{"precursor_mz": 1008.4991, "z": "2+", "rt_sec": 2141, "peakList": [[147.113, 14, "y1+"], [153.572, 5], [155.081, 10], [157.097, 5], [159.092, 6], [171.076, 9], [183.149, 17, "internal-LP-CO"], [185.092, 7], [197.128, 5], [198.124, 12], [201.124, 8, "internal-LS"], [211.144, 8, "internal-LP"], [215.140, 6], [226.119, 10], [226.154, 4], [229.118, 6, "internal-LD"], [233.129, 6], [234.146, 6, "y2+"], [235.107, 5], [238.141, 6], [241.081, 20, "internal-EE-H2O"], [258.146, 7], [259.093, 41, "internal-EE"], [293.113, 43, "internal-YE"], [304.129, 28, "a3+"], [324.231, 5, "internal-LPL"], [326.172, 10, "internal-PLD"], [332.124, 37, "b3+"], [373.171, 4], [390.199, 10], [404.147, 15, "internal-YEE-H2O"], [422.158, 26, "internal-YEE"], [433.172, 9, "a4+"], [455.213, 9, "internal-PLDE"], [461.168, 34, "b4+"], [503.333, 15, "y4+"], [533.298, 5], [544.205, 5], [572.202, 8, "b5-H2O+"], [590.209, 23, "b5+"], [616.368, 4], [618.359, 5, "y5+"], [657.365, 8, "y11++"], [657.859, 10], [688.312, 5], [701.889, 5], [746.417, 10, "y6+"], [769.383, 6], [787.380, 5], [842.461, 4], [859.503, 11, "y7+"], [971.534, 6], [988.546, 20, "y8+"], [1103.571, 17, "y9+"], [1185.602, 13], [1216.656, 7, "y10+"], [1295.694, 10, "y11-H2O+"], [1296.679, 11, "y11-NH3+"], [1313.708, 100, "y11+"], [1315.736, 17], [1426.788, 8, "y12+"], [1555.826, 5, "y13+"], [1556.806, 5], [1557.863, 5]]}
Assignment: [-17.0265]-QGYEELPLDELQDRLSK - 99%
Molecular formula: C88H138N22O32 | Calculated mass: 2014.9848 Da | Precursor mass error: -0.5 ppm | From protein: Uncharacterized protein (NITMOv2_3174, A0A0K2GF39) | Species: Nitrospira moscoviensis | Measured neutral mass: 2014.984 Da

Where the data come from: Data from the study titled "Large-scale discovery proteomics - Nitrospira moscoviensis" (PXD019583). The sample comes from Nitrospira moscoviensis. Sample conditions: strain: M-1; genome: NZ_CP011801.1; material: cells; medium: NOB mineral salts medium with nitrite; setting: membrane bioreactor, steady state; extract: membrane protein fraction (DDM solubilised). Enzyme used for proteolysis: trypsin. Mass spectrometer used: Q Exactive.